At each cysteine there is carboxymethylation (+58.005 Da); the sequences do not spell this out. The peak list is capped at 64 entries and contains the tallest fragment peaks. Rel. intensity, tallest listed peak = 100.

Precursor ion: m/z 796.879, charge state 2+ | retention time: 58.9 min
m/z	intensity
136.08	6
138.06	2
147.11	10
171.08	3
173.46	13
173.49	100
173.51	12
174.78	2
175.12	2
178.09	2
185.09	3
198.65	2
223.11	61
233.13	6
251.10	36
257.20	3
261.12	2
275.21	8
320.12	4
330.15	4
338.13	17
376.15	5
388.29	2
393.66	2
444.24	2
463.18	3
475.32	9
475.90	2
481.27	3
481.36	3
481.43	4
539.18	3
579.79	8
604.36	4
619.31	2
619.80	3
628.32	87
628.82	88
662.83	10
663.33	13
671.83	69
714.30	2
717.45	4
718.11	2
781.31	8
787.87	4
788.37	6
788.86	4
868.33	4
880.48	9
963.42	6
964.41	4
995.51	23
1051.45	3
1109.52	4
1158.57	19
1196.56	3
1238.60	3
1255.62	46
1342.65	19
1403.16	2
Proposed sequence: SYSPYDM[+31.9898]LESIKK, probability 0.90
PTMs: dioxidation on M7
Formula: C70H109N15O25S
Calculated monoisotopic mass: 1591.7440 Da
Matched intensity: 76%
Bond coverage: 11 of 12
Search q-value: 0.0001
Neutral mass: 1591.743 Da
Residues whose order the peaks leave open: S1-Y2
Ion assignments: y1 at 147.11, y2 at 275.21, y3 at 388.29, y4 at 475.32, y5 at 604.36, y6 at 717.45, y7 at 880.48, y8 at 995.51, y9 at 1158.57, y9++ at 579.79, y10 at 1255.62, y10++ at 628.32, y11 at 1342.65, y11++ at 671.83, b2 at 251.10, b3 at 338.13, y2-H2O at 257.20, y10-NH3 at 1238.60, y10-H2O++ at 619.31, y10-NH3++ at 619.80, y11-H2O++ at 662.83, y11-NH3++ at 663.33, b3-H2O at 320.12, a2 at 223.11, prec-H2O++ at 787.87, prec-NH3++ at 788.37, SP internal at 185.09, PY-CO internal at 233.13, PY internal at 261.12, PYD internal at 376.15, SPYD internal at 463.18, PYDM[+31.9898] internal at 539.18, PYDM[+31.9898]LE internal at 781.31, Y immonium at 136.08, y10++ 13C at 628.82

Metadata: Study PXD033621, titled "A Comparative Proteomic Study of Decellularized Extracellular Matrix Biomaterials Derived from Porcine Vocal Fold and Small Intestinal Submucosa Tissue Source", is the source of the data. The sample comes from Sus scrofa. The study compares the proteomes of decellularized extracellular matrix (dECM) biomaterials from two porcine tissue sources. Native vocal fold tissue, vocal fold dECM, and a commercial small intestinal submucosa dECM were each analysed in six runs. Recorded for this sample: material: small intestinal submucosa; treatment: decellularized (commercial). The proteins were cleaved with trypsin. Spectra from Orbitrap Fusion.